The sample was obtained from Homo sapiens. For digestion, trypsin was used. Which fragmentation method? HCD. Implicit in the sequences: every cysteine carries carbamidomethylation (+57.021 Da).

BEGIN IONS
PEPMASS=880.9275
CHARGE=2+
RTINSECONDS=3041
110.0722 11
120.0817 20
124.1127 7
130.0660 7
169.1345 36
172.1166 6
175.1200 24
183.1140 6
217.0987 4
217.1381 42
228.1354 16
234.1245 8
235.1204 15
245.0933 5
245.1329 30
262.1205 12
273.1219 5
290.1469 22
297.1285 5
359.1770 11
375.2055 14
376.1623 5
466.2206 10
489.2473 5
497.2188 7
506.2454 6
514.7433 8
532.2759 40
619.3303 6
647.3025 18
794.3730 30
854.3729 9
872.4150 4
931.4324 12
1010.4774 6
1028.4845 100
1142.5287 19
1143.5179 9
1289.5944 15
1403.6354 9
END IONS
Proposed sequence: IMINFNPHFDLEDR 0.99
Modified residues: none
Chemical formula: C79H117N21O23S
Calculated mass: 1759.8352 Da
Bond coverage: 11 of 13
Species: Homo sapiens
Peak annotations: {"110.07": "immonium H", "120.08": "immonium F", "175.12": "y1", "217.14": "a2", "228.14": "int(IN)", "234.12": "int(NF-CO)", "235.12": "int(PH)", "245.13": "b2", "262.12": "int(NF)", "273.12": "y2-NH3", "290.15": "y2", "359.18": "int(MIN)", "375.21": "int(INF)", "376.16": "int(NFN)", "466.22": "y7^2+", "489.25": "int(INFN)", "497.22": "int(PHFD)", "506.25": "int(MINF)", "514.74": "y8^2+", "532.28": "y4", "619.33": "b5", "647.30": "y5", "794.37": "y6", "872.42": "precursor-NH3^2+", "931.43": "y7", "1010.48": "y8-H2O", "1028.48": "y8", "1142.53": "y9", "1289.59": "y10", "1403.64": "y11"}